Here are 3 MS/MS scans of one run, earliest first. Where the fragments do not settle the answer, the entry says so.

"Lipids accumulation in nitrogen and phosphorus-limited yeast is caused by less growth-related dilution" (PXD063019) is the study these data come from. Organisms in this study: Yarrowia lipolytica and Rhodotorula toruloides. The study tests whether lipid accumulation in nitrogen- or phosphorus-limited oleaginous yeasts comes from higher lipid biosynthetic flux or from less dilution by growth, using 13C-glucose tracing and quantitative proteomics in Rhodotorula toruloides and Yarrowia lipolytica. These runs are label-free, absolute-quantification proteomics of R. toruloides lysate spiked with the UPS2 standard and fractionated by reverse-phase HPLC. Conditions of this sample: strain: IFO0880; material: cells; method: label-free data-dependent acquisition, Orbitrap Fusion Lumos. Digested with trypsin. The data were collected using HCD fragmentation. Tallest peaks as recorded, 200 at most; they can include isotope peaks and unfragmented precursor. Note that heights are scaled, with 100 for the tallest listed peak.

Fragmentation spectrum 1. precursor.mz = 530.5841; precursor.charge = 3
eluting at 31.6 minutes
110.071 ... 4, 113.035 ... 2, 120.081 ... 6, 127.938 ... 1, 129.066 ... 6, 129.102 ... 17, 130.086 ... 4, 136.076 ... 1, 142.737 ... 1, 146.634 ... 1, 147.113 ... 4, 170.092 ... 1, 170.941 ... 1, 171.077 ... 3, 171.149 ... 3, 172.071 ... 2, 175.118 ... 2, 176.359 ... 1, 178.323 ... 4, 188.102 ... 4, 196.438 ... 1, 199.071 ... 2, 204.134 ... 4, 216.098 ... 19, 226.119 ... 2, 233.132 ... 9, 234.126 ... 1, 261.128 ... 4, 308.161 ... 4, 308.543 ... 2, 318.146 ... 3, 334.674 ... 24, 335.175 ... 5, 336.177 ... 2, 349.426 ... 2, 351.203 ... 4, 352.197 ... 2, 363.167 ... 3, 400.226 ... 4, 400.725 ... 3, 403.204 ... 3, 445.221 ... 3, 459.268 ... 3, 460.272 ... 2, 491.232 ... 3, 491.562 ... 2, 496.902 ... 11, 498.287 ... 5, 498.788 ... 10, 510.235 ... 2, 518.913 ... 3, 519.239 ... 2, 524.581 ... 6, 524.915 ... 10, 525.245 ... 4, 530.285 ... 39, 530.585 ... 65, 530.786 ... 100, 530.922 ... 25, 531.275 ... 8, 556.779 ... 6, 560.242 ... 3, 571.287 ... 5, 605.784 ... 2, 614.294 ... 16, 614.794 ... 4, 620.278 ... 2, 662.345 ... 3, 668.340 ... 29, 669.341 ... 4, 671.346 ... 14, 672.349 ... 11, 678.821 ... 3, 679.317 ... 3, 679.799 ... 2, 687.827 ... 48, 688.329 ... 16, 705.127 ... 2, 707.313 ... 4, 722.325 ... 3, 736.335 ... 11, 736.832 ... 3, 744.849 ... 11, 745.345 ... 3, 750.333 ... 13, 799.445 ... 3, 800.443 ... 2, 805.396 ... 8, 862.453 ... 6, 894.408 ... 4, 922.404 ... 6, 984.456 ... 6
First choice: no reliable match

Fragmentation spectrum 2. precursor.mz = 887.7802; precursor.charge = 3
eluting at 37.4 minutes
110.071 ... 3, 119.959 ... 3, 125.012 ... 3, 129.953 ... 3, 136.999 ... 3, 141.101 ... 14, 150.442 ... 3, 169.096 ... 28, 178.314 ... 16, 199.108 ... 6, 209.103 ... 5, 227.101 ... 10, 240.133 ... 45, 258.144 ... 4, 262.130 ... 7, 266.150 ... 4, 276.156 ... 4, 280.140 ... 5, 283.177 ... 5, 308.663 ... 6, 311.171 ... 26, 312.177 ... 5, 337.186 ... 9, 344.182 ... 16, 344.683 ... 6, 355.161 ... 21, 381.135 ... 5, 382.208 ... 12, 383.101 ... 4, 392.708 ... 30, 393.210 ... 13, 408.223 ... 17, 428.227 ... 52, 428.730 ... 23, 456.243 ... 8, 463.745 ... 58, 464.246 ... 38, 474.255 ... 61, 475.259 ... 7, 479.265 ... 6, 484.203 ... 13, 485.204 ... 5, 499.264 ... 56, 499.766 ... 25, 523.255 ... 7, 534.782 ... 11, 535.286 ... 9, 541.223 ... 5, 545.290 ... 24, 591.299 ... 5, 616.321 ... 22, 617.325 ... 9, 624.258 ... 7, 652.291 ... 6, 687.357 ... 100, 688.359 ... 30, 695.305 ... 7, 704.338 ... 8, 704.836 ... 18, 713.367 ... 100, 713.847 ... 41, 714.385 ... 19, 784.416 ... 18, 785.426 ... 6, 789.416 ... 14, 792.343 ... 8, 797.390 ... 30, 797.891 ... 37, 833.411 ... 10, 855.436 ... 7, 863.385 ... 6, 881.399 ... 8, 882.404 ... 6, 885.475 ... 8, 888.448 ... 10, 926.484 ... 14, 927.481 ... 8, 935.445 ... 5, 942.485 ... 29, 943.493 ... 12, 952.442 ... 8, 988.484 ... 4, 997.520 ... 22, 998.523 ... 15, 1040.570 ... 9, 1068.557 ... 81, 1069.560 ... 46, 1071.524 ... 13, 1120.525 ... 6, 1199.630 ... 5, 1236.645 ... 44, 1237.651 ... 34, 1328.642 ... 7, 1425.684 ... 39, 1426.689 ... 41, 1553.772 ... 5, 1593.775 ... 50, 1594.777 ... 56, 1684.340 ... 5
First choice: HAAPPAAAPAAAAPAPQQ[Deamidated]EGTAPAAPTEK 55%; else HAAPPAAAPAAAAPAPQ[Deamidated]QEGTAPAAPTEK 45%
Too few site-determining ions to place the modification firmly.
Peak annotations for the leading candidate: 276.156 = y2, 474.255 = y4, 885.475 = y9, 942.485 = y10, 1071.524 = y11, 1328.642 = y13, 1425.684 = y14, 1593.775 = y16, 797.390 = y16 2+, 209.103 = b2, 280.140 = b3, 616.321 = b7, 308.663 = b7 2+, 687.357 = b8, 344.182 = b8 2+, 784.416 = b9, 392.708 = b9 2+, 428.227 = b10 2+, 926.484 = b11, 463.745 = b11 2+, 997.520 = b12, 499.264 = b12 2+, 1068.557 = b13, 534.782 = b13 2+, 1236.645 = b15, 258.144 = y2-H2O, 456.243 = y4-H2O, 704.338 = y14-H2O 2+, 704.836 = y14-NH3 2+, 262.130 = b3-H2O, 141.101 = AP-CO internal, 169.096 = AP internal, 199.108 = PT internal, 240.133 = AAP internal, 266.150 = APP internal, 311.171 = PAAA internal, 337.186 = AAPP internal, 355.161 = PQQ[Deamidated] internal, 382.208 = PAAAA internal, 408.223 = PPAAA internal, 484.203 = PQQ[Deamidated]E internal, 541.223 = PQQ[Deamidated]EG internal, 652.291 = PAPQQ[Deamidated]E internal, 110.071 = immonium H, 312.177 = PAAA internal isotope, 344.683 = b8 2+ isotope, 393.210 = b9 2+ isotope, 428.730 = b10 2+ isotope, 464.246 = b11 2+ isotope, 475.259 = y4 isotope, 485.204 = PQQ[Deamidated]E internal isotope, 499.766 = b12 2+ isotope, 535.286 = b13 2+ isotope, 617.325 = b7 isotope, 688.359 = b8 isotope, 785.426 = b9 isotope, 797.891 = y16 2+ isotope, 927.481 = b11 isotope, 943.493 = y10 isotope, 998.523 = b12 isotope, 1069.560 = b13 isotope, 1237.651 = b15 isotope, 1426.689 = y14 isotope, 1594.777 = y16 isotope

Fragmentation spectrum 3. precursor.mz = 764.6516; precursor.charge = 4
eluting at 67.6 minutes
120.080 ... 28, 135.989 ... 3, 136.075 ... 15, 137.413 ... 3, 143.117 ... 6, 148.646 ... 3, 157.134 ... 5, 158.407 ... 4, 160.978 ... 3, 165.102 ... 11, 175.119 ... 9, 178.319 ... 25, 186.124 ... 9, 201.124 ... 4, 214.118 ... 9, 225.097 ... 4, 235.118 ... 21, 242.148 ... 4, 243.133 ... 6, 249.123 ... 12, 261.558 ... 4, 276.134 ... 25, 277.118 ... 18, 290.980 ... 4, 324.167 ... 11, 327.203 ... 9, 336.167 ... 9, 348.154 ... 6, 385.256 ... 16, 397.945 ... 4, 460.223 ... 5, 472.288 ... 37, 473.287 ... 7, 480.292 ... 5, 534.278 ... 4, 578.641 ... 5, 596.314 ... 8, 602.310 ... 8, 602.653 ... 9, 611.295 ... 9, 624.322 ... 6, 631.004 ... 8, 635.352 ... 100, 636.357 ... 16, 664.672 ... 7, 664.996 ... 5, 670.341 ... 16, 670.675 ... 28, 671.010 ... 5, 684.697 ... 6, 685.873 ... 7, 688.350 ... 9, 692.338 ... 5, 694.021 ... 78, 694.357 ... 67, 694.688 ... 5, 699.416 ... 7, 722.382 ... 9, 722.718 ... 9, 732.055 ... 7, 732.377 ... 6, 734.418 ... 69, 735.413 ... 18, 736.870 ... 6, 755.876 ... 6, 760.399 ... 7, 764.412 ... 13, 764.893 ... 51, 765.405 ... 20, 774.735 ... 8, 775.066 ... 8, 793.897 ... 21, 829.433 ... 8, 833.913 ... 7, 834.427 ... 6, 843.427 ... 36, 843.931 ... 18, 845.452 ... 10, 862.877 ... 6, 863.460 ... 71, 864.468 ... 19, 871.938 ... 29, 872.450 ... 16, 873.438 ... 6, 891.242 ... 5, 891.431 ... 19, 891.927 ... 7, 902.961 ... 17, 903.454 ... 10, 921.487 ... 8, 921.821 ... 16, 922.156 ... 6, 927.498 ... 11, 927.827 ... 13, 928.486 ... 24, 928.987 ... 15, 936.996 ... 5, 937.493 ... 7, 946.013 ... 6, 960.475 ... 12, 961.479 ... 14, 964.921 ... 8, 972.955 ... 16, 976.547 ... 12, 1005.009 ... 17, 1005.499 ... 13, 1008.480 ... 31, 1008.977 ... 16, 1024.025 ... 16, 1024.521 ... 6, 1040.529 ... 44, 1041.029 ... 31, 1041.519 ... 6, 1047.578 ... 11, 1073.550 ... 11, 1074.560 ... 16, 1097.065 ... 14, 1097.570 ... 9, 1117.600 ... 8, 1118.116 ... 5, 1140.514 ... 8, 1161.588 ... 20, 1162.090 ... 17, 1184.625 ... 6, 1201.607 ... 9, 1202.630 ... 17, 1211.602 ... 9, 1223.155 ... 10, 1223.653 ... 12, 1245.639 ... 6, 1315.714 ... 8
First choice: FQPHTPNPATRPQNVGIH[Oxidation]AIEVYSPLR 75%
Peak annotations: 175.119 = y1, 385.256 = y3, 472.288 = y4, 635.352 = y5, 734.418 = y6, 863.460 = y7, 976.547 = y8, 1047.578 = y9, 685.873 = y12 2+, 1117.600 = y20 2+, 1223.155 = y22 2+, 927.498 = y25 3+, 276.134 = b2, 611.295 = b5, 460.223 = b8 2+, 624.322 = b11 2+, 736.870 = b13 2+, 793.897 = b14 2+, 843.427 = b15 2+, 871.938 = b16 2+, 928.486 = b17 2+, 1005.009 = b18 2+, 670.341 = b18 3+, 1040.529 = b19 2+, 694.021 = b19 3+, 1097.065 = b20 2+, 1161.588 = b21 2+, 774.735 = b21 3+, 845.452 = y7-H2O, 834.427 = b15-H2O 2+, 760.399 = p-NH3 4+, 186.124 = NV-CO internal, 214.118 = NV internal, 225.097 = H[Oxidation]A internal, 235.118 = PH internal, 243.133 = IE internal, 324.167 = GIH[Oxidation] internal, 336.167 = PHT internal, 348.154 = YSP internal, 120.080 = immonium F, 136.075 = immonium Y, 473.287 = y4 isotope, 636.357 = y5 isotope, 670.675 = b18 3+ isotope, 671.010 = b18 3+ 2nd isotope, 694.357 = b19 3+ isotope, 694.688 = b19 3+ 2nd isotope, 775.066 = b21 3+ isotope, 843.931 = b15 2+ isotope, 864.468 = y7 isotope, 927.827 = y25 3+ isotope, 928.987 = b17 2+ isotope, 1041.029 = b19 2+ isotope, 1097.570 = b20 2+ isotope, 1162.090 = b21 2+ isotope, 1223.653 = y22 2+ isotope